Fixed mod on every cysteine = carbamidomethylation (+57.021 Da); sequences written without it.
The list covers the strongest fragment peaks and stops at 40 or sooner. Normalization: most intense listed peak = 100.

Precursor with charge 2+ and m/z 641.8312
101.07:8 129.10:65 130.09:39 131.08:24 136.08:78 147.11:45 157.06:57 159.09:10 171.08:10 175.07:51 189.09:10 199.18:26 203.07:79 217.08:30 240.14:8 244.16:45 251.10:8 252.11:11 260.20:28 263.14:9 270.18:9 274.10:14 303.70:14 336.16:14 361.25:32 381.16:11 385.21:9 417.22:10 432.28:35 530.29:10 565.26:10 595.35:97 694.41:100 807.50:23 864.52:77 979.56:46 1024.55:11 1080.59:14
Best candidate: SDTDGLVYATIK (99%)
Mods: none
Elemental formula: C56H91N13O21
Calculated monoisotopic mass: 1281.6452 Da
Share of listed intensity explained: 76%
Cleavages seen: 10 of 11
Organism: Streptococcus mutans
Order taken from the database: S1-D2
Explained peaks:
101.07 8 none
129.10 65 y1-H2O
130.09 39 y1-NH3
131.08 24 none
136.08 78 immonium Y
147.11 45 y1
157.06 57 none
159.09 10 none
171.08 10 none
175.07 51 a2
189.09 10 DT-CO internal
199.18 26 none
203.07 79 b2
217.08 30 DT internal
240.14 8 none
244.16 45 none
251.10 8 none
252.11 11 none
260.20 28 y2
263.14 9 VY internal
270.18 9 GLV internal
274.10 14 TDG internal
303.70 14 none
336.16 14 YAT internal
361.25 32 y3
381.16 11 none
385.21 9 none
417.22 10 none
432.28 35 y4
530.29 10 none
565.26 10 none
595.35 97 y5
694.41 100 y6
807.50 23 y7
864.52 77 y8
979.56 46 y9
1024.55 11 none
1080.59 14 y10

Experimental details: Source species: Streptococcus mutans serotype C. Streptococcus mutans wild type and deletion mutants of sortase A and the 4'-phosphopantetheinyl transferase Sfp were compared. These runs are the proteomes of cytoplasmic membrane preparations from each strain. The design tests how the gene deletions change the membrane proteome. Sample details: material: cytoplasmic membrane; medium: Terleckyj defined medium; genotype: sfp deletion. Digestion of the proteins employed trypsin. Data were collected on Q Exactive HF.